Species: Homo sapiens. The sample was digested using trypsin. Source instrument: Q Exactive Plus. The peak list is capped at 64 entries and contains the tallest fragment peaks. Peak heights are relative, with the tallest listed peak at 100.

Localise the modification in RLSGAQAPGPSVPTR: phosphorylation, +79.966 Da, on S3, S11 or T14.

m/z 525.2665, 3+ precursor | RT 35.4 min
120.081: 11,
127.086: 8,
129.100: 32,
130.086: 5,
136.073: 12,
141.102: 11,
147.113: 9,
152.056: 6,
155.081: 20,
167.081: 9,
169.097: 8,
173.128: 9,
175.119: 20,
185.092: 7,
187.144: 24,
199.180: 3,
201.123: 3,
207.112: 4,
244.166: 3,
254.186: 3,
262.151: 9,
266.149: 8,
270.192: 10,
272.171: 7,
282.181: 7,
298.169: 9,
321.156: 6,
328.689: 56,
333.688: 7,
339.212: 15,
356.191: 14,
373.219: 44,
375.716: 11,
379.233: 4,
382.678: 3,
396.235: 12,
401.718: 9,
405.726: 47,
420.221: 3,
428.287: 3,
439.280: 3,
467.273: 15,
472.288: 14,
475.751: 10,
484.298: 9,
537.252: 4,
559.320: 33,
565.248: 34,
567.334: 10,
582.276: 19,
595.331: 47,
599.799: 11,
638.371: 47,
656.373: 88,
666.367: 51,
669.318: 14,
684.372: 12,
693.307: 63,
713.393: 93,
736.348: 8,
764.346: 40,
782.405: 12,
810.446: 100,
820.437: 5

site: S3 | peptide: RLS[+79.9663]GAQAPGPSVPTR. S3, not S11, is consistent with y6 at 656.373, y7 at 713.393 and y8 at 810.446. A fit to y6 at 656.373, y7 at 713.393 and y8 at 810.446 is obtained with S3 and not with T14.

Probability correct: 99%
Fragment matches: y1 = 175.119 | y3 = 373.219 | y4 = 472.288 | y5 = 559.320 | y6 = 656.373 | y6 2+ = 328.689 | y7 = 713.393 | y8 = 810.446 | y8 2+ = 405.726 | b2 = 270.192 | b5 = 565.248 | b6 = 693.307 | b7 = 764.346 | b7 2+ = 382.678 | y3-NH3 = 356.191 | b2-NH3 2+ = 127.086 | b3-H3PO4 = 339.212 | b4-H3PO4 = 396.235 | b5-H3PO4 = 467.273 | b6-H3PO4 = 595.331 | b6-H3PO4 2+ = 298.169 | b7-H3PO4 = 666.367 | b7-H3PO4 2+ = 333.688 | b9-H3PO4 = 820.437 | a5 = 537.252 | a7 = 736.348 | internal AP-CO = 141.102 | internal PG = 155.081 | internal PS-H2O = 167.081 | internal AP = 169.097 | internal PS = 185.092